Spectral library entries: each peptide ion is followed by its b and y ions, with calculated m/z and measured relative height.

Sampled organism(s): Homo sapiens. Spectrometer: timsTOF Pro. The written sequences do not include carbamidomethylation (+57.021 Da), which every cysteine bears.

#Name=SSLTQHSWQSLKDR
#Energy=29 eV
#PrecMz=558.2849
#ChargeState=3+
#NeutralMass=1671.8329
#m/z	Relative intensity [%]	annotation
288.155	16.2	b3
290.146	13.3	y2
371.180	9.4	b7++
373.711	20.4	y6++
389.203	17.6	b4
418.241	65.7	y3
464.220	23.6	b8++
466.751	33.0	y7++
510.267	38.7	y8++
517.262	18.3	b5
528.249	19.9	b9++
531.325	49.0	y4
571.765	20.8	b10++
578.797	72.8	y9++
618.357	89.3	y5
628.307	8.0	b11++
642.826	100.0	y10++
654.321	17.2	b6
692.354	13.5	b12++
693.350	88.6	y11++
741.353	15.3	b7
746.416	76.0	y6
749.892	50.3	y12++
793.408	45.3	y13++
927.432	19.0	b8
932.495	29.1	y7
1019.527	28.6	y8
1055.490	4.8	b9
1142.522	7.3	b10
1156.586	10.8	y9
1255.607	13.3	b11
1284.644	14.2	y10

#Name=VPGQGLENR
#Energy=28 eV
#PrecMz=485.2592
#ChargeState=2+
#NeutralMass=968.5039
#m/z	Relative intensity [%]	annotation
289.162	100.0	y2
418.204	82.2	y3
531.289	57.6	y4
588.310	73.7	y5
716.369	72.9	y6
773.390	82.2	y7
870.443	45.8	y8

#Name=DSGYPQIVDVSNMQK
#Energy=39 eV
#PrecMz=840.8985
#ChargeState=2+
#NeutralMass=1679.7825
#m/z	Relative intensity [%]	annotation
260.088	81.2	b3
406.212	89.3	y3
423.151	100.0	b4
520.255	50.0	y4
607.287	27.7	y5
648.262	42.8	b6
706.355	96.4	y6
761.346	56.2	b7
821.382	75.9	y7
920.451	55.4	y8
1033.535	37.5	y9
1258.646	18.8	y11

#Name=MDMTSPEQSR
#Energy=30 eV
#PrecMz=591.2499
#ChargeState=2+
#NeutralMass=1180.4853
#m/z	Relative intensity [%]	annotation
262.151	16.9	y2
378.115	5.8	b3
390.210	27.1	y3
479.163	28.6	b4
519.252	16.6	y4
566.195	27.4	b5
616.305	100.0	y5
703.337	65.5	y6
804.385	20.9	y7
935.425	31.1	y8
1050.452	13.8	y9

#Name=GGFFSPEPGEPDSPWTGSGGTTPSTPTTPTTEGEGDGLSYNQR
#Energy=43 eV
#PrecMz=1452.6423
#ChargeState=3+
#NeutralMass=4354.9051
#m/z	Relative intensity [%]	annotation
262.119	52.9	b3
303.178	46.5	y2
409.187	36.8	b4
417.220	72.3	y3
496.219	35.5	b5
667.316	35.5	y5
722.314	90.3	b7
812.366	54.2	y15++
837.421	41.3	y7
862.890	100.0	y16++
876.389	41.9	b9
952.448	40.0	y8
961.940	51.6	y18++
1005.431	5.8	b10
1009.470	43.9	y9
1012.464	42.6	y19++
1104.506	58.1	y21++
1195.534	21.9	y11
1234.065	46.5	y24++
1304.543	44.5	b13
1334.602	55.5	y27++
1385.126	46.5	y28++
1425.624	18.1	y13
1526.672	38.7	y14
1623.724	23.2	y15
1688.723	19.4	b16

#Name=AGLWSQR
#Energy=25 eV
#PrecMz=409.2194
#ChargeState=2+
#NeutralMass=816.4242
#m/z	Relative intensity [%]	annotation
303.178	6.1	y2
390.210	25.6	y3
428.229	7.2	b4
576.289	100.0	y4
689.373	24.3	y5
746.394	17.7	y6